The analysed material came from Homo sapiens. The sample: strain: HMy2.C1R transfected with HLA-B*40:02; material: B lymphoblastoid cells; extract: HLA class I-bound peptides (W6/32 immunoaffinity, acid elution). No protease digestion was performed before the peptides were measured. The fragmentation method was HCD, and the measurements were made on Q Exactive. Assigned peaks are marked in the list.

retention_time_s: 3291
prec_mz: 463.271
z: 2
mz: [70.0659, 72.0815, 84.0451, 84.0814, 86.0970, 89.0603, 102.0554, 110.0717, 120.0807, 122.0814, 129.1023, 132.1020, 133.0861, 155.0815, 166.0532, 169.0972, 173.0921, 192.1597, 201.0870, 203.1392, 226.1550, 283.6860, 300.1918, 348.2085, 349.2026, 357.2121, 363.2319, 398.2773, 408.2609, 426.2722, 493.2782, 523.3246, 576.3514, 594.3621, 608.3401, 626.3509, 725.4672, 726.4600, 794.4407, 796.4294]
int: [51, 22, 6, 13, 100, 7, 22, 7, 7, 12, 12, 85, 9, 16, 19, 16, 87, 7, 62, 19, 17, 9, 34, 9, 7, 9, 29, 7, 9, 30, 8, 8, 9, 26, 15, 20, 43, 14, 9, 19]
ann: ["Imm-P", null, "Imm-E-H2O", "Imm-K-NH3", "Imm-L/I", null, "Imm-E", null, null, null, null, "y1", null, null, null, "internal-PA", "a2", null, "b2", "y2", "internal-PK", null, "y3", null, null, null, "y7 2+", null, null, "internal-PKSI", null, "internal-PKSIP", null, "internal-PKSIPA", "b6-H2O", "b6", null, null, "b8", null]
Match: AEPKSIPAL (confident, 99%)
Chemical formula: C42H72N10O13; Intensity explained: 71%; Cleavages seen: 4 of 8; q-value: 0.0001; Taxon: Homo sapiens; Precursor neutral mass: 924.527 Da; Order not fixed by the main ion series: A1-E2, P3-I6